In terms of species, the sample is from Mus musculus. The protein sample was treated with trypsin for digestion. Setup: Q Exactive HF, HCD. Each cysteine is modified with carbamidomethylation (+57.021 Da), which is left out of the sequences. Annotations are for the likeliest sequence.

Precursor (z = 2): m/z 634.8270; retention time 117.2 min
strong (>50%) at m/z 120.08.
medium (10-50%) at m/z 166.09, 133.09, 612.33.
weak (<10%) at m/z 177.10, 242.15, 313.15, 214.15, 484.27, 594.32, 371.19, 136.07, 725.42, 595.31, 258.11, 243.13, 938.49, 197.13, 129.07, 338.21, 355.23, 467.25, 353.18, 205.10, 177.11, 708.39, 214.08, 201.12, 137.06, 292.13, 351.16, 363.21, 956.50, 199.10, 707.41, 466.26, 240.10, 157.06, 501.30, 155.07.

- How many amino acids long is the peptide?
  11 residues long.

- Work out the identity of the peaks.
  y1 at 166.09; y2 at 313.15; b2 at 242.15; b3 at 355.23; b4 at 484.27; b5 at 612.33; b6 at 725.42; b9 at 956.50; b3-NH3 at 338.21; b4-H2O at 466.26; b4-NH3 at 467.25; b5-H2O at 594.32; b5-NH3 at 595.31; b6-H2O at 707.41; b6-NH3 at 708.39; b9-H2O at 938.49; a2 at 214.15; internal GF-CO at 177.10; internal LS at 201.12; internal GF at 205.10; internal EQ-H2O at 240.10; internal IE at 243.13; internal EQ at 258.11; internal SGF at 292.13; internal IEQ-H2O at 353.18; internal IEQ at 371.19; immonium F at 120.08

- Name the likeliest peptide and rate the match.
  1. QIIEQLSSGFF (99%)

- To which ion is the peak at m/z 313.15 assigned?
  m/z 313.15 is identified as y2, representing the last 2 residues (FF), charge 1+.

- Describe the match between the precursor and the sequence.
  The calculated m/z is 634.8297, so the error is -4.3 ppm.

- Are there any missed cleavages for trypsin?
  No missed cleavages.

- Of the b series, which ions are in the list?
  b2, b3, b4, b5, b6 and b9.